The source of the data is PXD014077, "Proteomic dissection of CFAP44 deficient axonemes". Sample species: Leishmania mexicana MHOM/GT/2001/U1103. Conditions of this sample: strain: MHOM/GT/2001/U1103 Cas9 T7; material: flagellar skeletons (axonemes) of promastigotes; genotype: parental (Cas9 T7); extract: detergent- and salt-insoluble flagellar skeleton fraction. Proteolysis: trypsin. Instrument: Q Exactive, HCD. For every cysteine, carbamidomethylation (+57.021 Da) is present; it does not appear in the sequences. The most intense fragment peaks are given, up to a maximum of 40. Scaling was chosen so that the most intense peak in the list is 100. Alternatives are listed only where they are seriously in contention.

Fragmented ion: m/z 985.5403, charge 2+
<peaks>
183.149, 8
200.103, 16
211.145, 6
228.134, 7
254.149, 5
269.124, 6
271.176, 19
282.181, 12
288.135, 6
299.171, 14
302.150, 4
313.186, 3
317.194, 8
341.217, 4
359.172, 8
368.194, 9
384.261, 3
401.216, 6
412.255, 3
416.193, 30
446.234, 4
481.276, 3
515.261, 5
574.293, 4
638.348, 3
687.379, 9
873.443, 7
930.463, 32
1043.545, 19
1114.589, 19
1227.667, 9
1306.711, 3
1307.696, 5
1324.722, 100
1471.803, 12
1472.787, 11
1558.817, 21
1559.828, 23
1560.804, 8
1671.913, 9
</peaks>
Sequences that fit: {"AAGVLSFPIALGGELQEAAR": 0.99}
Mods: none
Formula: C88H144N24O27
Theoretical neutral mass: 1969.0633 Da
Precursor error: +1.4 ppm
Bonds covered: 14 of 19
Protein match: Uncharacterized protein (LMXM_33_3040, E9B593)
Measured neutral mass: 1969.066 Da
Residues the ladder does not order: A1-G3, G13-E14, A18-R20
Fragment matches: 183.149 is int PI-CO | 200.103 is b(3) | 211.145 is int PI | 228.134 is int AGV | 271.176 is a(4) | 282.181 is int PIA | 299.171 is b(4) | 317.194 is y(3) | 341.217 is int AGVL | 384.261 is a(5) | 412.255 is b(5) | 446.234 is y(4) | 481.276 is b(6)-H2O | 574.293 is y(5) | 687.379 is y(6) | 873.443 is y(8) | 930.463 is y(9) | 1043.545 is y(10) | 1114.589 is y(11) | 1227.667 is y(12) | 1306.711 is y(13)-H2O | 1307.696 is y(13)-NH3 | 1324.722 is y(13) | 1471.803 is y(14) | 1558.817 is y(15) | 1559.828 is y(15) 13C | 1671.913 is y(16)